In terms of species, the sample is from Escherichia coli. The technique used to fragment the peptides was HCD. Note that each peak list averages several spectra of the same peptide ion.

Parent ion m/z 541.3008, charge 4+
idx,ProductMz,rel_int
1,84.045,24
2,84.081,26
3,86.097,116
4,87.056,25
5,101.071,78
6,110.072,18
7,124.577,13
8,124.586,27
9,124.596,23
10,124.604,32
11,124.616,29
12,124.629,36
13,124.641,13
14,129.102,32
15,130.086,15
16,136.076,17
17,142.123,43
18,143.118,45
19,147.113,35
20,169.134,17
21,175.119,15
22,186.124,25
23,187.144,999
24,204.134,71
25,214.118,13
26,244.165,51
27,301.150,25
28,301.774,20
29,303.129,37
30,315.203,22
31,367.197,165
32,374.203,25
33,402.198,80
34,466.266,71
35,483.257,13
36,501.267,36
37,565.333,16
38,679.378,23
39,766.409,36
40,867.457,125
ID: RDAIPTQSVLTITSNVVYGK (90%)
Formula: C95H160N26O31
Theoretical neutral mass: 2161.1743 Da
Explained intensity: 41%
Bond coverage: 8 of 19
Species: Escherichia coli
Order taken from the database: R1-I12
Marked peaks:
ion	m/z
y3	367.197
y8	867.457
immonium L/I	86.097
int TSNV	402.198
immonium Q	101.071
y2	204.134
y4	466.266
int TSN	303.129
y7	766.409
y1	147.113
y1-18	129.102
immonium K-17	84.081
immonium N	87.056
int SNV	301.150
y2-18	186.124
immonium Q-17	84.045
y6	679.378
immonium Y	136.076
y5	565.333
y1-17	130.086